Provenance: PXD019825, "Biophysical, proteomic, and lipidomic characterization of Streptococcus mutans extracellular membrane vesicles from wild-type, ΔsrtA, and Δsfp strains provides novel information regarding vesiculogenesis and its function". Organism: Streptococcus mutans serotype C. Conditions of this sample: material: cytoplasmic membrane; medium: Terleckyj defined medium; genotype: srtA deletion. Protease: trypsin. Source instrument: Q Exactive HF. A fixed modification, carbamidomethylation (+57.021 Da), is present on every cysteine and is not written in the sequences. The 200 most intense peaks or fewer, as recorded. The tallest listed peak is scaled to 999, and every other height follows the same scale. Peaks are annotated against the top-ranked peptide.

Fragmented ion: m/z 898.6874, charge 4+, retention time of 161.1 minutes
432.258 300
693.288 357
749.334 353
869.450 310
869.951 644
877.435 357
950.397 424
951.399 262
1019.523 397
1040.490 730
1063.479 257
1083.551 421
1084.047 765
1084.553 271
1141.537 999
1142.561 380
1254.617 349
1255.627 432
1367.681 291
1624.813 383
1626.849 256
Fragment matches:
432.26	y4
693.29	b6
749.33	y7
869.45	y15++
869.95	y15++ isotope
877.44	y8
950.40	b8
951.40	b8 isotope
1019.52	y18++
1040.49	y9
1063.48	b9
1083.55	y20++
1084.05	y20++ isotope
1084.55	y20++ 2nd isotope
1141.54	y10
1254.62	y11
1255.63	y11 isotope
1624.81	y14
Candidate sequences:
- FGEMEVWALEAYGASNVLQEILTYKSDDVTGR (confidence 90%)
Chemical formula: C160H243N39O53S
Error: -1.0 ppm
Intensity explained: 90%
Taxon: Streptococcus mutans
Measured neutral mass: 3590.720 Da
Residues the ladder does not order: F1-V6, W7-A8, E10-Y12, G13-A14, S15-V17, Q19-I21, S26-D28, V29-R32